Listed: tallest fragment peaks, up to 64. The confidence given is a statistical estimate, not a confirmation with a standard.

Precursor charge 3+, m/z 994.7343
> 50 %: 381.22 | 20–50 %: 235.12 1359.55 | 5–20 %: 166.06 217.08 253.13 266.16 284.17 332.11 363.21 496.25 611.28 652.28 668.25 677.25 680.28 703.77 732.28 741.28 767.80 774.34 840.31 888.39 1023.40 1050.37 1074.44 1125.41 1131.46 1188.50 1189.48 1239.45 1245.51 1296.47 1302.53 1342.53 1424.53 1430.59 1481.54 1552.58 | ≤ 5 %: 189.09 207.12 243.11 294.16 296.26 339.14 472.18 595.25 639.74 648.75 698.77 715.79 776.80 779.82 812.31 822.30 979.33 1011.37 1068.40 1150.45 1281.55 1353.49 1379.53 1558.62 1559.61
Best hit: TDN(deam)AGDQHGGGGGGGGGAGAAGGGGGGENYDDPHK
Confidence: good
PTMs: deamidation on N3
Calculated monoisotopic mass: 2981.1793 Da
Mass error: +0.6 ppm
Source protein: Heterogeneous nuclear ribonucleoprotein L (HNRNPL, P14866)
Location: 63-97
Neutral mass: 2981.181 Da
Ions assigned:
- a2, 189.09
- internal PH-CO, 207.12
- b2, 217.08
- internal PH, 235.12
- internal GGGA, 243.11
- y2-H2O, 266.16
- y2, 284.17
- b3, 332.11
- y3-H2O, 363.21
- y3, 381.22
- y4, 496.25
- y5, 611.28
- b16-H2O++, 639.74
- b16++, 648.75
- b17-H2O++, 668.25
- b17++, 677.25
- y14++, 680.28
- b18-H2O++, 703.77
- y15++, 715.79
- b19-H2O++, 732.28
- b19++, 741.28
- b20-H2O++, 767.80
- y6, 774.34
- b20++, 776.80
- y17++, 779.82
- b21++, 812.31
- b8-H2O, 822.30
- b8, 840.31
- y7, 888.39
- b11, 1011.37
- b12-H2O, 1050.37
- b12, 1068.40
- y9, 1074.44
- b13, 1125.41
- y10, 1131.46
- y11, 1188.50
- b15, 1239.45
- y12, 1245.51
- b16, 1296.47
- y13, 1302.53
- y14-NH3, 1342.53
- b17, 1353.49
- y14, 1359.55
- b18, 1424.53
- y15, 1430.59
- b19, 1481.54
- b20, 1552.58

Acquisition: This one is from Homo sapiens. Conditions of this sample: clinical group: histologically normal; time: adult; material: testis; extract: basic reversed-phase peptide fractionation; method: basic reversed-phase fractionation, LTQ Orbitrap Elite; fraction: 08. Digestion of the proteins employed trypsin. Fragmentation mode: HCD.